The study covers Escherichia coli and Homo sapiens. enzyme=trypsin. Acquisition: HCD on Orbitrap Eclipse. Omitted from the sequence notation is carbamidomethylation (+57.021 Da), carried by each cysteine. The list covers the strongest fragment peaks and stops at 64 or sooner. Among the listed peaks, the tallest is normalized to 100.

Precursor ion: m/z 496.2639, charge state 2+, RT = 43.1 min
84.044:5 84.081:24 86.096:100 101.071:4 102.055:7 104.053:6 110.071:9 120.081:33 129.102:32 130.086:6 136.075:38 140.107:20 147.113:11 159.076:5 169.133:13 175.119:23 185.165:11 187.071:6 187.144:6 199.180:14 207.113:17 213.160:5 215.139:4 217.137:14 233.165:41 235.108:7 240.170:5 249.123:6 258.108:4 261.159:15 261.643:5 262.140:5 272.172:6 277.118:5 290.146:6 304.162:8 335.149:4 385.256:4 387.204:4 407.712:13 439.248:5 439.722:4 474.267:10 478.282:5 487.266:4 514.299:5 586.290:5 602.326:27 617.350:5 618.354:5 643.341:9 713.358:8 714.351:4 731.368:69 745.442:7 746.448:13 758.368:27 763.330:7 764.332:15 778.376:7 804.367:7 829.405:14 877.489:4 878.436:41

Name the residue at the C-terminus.
Arginine, i.e. R.

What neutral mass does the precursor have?
(m/z − 1.00728) × 2 = 990.513 Da.

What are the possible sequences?
IFEQK(prop)DR 90%

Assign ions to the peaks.
imm(E-H2O) (84.044) | imm(L/I) (86.096) | imm(Q) (101.071) | imm(E) (102.055) | imm(F) (120.081) | y1 (175.119) | a2 (233.165) | internal FE-CO (249.123) | internal EQ (258.108) | b2 (261.159) | internal FE (277.118) | y2 (290.146) | y6++ (439.722) | y3 (474.267) | y4 (602.326) | y5-H2O (713.358) | y5 (731.368) | y6 (878.436)

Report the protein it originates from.
Eukaryotic translation initiation factor 3 subunit B (EIF3B, P55884, Homo sapiens), residues 730 to 736.

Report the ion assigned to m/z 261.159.
The peak at m/z 261.159 belongs to b2, i.e. the first 2 residues (IF), charge 1+.

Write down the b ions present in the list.
b2.

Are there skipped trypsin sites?
Missed sites: 0.